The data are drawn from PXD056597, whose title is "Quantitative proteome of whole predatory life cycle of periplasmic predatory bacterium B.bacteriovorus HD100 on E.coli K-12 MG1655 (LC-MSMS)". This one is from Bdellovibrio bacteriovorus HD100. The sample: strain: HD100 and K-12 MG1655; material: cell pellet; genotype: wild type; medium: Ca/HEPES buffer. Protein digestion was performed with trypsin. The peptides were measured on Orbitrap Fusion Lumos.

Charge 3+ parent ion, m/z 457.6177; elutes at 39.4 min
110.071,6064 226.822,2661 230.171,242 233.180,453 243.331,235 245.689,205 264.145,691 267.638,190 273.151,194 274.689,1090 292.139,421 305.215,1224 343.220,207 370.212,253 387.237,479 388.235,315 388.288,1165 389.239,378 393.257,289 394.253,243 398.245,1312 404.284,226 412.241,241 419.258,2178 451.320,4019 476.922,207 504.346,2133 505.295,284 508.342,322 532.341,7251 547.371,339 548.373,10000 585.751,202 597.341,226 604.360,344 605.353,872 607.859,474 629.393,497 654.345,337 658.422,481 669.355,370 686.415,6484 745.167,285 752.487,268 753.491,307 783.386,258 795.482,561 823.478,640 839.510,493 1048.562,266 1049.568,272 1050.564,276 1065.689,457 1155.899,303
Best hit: [+304.2071]-GGLPGHPK[+304.2071] (99%)
Molecular formula: C50[13C]14H105N13[15N]4O15
Precursor mass error: -1.1 ppm
Backbone bonds with an ion: 6 of 7
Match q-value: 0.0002
Precursor neutral mass: 1369.831 Da
Identified fragments: 451.320 y(1), 548.373 y(2), 274.689 y(2)++, 343.220 y(3)++, 839.510 y(5), 419.258 b(2), 532.341 b(3), 629.393 b(4), 686.415 b(5), 823.478 b(6), 412.241 b(6)++, 504.346 a(3), 658.422 a(5), 795.482 a(6), 292.139 int. PGH, 110.071 imm H, 305.215 cleaved tag